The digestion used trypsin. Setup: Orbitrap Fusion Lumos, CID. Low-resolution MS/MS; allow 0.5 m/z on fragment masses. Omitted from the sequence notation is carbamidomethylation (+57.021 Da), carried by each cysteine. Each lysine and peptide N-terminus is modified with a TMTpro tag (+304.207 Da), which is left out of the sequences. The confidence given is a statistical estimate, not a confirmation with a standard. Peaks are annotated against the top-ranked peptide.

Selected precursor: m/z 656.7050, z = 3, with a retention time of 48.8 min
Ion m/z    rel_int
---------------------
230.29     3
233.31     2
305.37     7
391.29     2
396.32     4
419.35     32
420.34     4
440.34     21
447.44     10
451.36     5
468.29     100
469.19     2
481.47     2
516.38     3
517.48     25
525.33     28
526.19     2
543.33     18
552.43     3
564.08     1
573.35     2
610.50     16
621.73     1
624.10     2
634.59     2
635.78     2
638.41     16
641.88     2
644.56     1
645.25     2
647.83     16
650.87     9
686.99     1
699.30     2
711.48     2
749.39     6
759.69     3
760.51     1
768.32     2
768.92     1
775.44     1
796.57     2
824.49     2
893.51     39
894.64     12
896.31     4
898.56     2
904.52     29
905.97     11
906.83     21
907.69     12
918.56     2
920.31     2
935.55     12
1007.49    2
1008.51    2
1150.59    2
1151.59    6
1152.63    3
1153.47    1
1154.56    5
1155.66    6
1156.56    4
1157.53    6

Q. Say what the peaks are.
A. [(391.29, "a_1"), (396.32, "y_4++"), (419.35, "b_1"), (420.34, "b_1 13C"), (451.36, "y_1"), (468.29, "b_6++"), (517.48, "y_6++ or y_11+++"), (610.50, "y_8++"), (650.87, "parent-H2O+++"), (711.48, "y_10++"), (749.39, "b_4"), (759.69, "b_11++"), (918.56, "b_6-NH3"), (935.55, "b_6")]

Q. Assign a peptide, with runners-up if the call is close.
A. NQSDADLEALRK [99%]

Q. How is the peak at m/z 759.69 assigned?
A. m/z 759.69 = b_11++; the first 11 residues (NQSDADLEALR), charge 2+.

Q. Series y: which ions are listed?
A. y1, y4, y8 and y10.

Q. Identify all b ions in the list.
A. b1, b4, b6 and b11.

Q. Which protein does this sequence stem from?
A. Apoptosis-stimulating of p53 protein 2 (TP53BP2, Q13625), residues 712 to 723.